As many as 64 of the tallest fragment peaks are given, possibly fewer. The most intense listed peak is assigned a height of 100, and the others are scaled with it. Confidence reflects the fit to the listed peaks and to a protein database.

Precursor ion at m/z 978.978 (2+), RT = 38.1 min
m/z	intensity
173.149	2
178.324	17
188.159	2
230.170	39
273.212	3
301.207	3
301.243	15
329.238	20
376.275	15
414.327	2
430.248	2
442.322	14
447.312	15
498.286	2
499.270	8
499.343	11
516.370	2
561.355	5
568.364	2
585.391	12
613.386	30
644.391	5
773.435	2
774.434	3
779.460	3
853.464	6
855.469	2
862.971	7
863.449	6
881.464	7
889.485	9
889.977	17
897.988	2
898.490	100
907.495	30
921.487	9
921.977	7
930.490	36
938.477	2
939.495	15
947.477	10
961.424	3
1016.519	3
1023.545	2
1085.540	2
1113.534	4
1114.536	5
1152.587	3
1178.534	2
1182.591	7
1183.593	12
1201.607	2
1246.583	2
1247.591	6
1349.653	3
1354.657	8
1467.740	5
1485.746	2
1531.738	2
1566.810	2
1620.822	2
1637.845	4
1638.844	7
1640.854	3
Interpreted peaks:
y1	376.275
y2	447.312
y3	561.355
b1	329.238
b2	442.322
b3	499.343
b4	613.386
y4-CH4SO	644.391
y5-CH4SO	773.435
y7-CH4SO	1016.519
y9-H3PO4	1246.583
b6-H3PO4	779.460
a1	301.243
a2	414.327
a4	585.391
tag ion	230.170
Assignment: [TMT6plex]-VLGNPS[Phospho]NEEM[Oxidation]NAK[TMT6plex]
Assignment confidence: firm
Runners-up: n/a
Modified residues: a TMT 6/10/11-plex tag on the N-terminus, phosphorylation on S6, oxidation on M10 and a TMT 6/10/11-plex tag on K13 | Molecular formula: C73[13C]8H136N19[15N]2O30PS | Bonds covered: 7 of 12 | Protein: Myosin light chain 1/3, skeletal muscle isoform (Myl1, P05977) | Taxon: Mus musculus | Neutral mass: 1955.941 Da | Order taken from the database: P5-M10

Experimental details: Sample origin: Mus musculus. Recorded for this sample: strain: C57BL/6J; material: quadriceps muscle; extract: TiO2 phosphopeptide enrichment (acetyl-lysine flow-through); sex: female; mixed groups: young, aged, aged + Corylin, pooled reference. The digesting enzyme was trypsin. The measurements were made on Orbitrap Fusion Lumos.